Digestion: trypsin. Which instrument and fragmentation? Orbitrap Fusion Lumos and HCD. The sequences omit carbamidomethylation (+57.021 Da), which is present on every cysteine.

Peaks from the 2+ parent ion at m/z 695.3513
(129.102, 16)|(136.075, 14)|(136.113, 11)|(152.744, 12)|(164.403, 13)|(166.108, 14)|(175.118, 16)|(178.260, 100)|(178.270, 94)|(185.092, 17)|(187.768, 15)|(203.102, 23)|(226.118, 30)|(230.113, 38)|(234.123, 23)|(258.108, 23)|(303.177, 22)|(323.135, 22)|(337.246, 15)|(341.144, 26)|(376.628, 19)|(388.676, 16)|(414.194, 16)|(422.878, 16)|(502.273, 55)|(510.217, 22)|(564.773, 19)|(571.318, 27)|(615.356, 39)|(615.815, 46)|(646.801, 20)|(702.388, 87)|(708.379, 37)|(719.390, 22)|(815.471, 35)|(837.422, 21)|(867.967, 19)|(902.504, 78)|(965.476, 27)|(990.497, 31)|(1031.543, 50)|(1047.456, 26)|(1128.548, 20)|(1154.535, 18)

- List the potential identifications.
  1. ETQESLSLAQQR 0.99

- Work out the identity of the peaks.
  702.388 y6; 902.504 y8; 502.273 y4; 1031.543 y9; 615.356 y5; 815.471 y7; 341.144 b3-H2O; 203.102 a2; 303.177 y2; 175.118 y1

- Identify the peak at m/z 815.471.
  The identity of the m/z 815.471 peak is y7: the last 7 residues (LSLAQQR), charge 1+.

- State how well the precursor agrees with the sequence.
  The computed m/z is 695.3521; the error is therefore -1.1 ppm.

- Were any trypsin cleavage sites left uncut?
  No, none.